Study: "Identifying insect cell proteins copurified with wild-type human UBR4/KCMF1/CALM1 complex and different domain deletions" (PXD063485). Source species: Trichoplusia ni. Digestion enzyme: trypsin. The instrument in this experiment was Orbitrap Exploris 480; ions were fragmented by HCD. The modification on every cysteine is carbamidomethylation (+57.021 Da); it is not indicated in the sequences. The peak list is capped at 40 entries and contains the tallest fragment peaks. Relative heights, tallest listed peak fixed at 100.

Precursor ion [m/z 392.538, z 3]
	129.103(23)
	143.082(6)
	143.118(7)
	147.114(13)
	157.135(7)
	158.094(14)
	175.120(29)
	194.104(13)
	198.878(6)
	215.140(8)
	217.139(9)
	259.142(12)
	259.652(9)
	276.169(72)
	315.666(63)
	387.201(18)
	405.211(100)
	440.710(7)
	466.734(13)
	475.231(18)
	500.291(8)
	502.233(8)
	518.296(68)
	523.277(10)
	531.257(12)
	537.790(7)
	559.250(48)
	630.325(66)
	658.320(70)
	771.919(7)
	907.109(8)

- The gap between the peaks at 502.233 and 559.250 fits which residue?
  The interval measures 57.017 and matches glycine (G), residue mass 57.021.

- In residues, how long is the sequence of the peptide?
  Peptide length = 10 residues.

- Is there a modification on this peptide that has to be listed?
  Yes. Present: deamidation on N4.

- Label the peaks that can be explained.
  {"175.12": "y1", "276.17": "y2", "405.21": "y3", "518.30": "y4", "259.65": "y4++", "537.79": "y9++", "387.20": "b3", "194.10": "b3++", "502.23": "b4", "559.25": "b5", "658.32": "b6", "158.09": "y1-NH3", "259.14": "y2-NH3", "500.29": "y4-H2O", "531.26": "a5", "630.33": "a6"}

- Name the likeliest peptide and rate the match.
  #1 TERN(+0.98)GVIETR (95%)

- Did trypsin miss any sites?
  1, located after R3.